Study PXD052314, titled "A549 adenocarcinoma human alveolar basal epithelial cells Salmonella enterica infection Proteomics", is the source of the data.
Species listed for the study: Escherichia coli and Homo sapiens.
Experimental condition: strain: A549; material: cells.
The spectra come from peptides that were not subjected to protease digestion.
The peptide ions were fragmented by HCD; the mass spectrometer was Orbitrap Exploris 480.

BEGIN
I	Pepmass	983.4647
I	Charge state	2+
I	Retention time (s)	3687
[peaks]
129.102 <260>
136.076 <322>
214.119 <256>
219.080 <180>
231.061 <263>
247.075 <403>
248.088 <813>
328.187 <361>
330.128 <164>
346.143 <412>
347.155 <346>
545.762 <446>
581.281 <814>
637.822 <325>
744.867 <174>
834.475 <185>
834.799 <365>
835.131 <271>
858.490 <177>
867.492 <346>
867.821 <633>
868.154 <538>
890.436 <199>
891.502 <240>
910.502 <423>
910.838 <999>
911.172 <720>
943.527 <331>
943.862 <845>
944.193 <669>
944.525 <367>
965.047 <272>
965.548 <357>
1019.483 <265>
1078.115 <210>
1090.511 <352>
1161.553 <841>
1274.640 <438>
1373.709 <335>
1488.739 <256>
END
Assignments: 248.09 -> y2, 347.16 -> y3, 890.44 -> b8, 1019.48 -> b9, 1090.51 -> b10, 545.76 -> b10 2+, 1161.55 -> b11, 581.28 -> b11 2+, 1274.64 -> b12, 637.82 -> b12 2+, 1373.71 -> b13, 1488.74 -> b14, 744.87 -> b14 2+, 231.06 -> y2-NH3, 330.13 -> y3-NH3, 328.19 -> internal-LVD, 346.14 -> internal-VDM, 136.08 -> Imm-Y
Top hit: GLYGKDQQEAALVDMVND - 99%
Modified residues: none
Elemental formula: C83H132N22O31S
Intensity explained: 44%
Bond coverage: 9 of 17
Protein: Glutathione S-transferase P (GSTP1, P09211)
Observed mass: 1964.915 Da
Order taken from the database: G1-Q8, N17-D18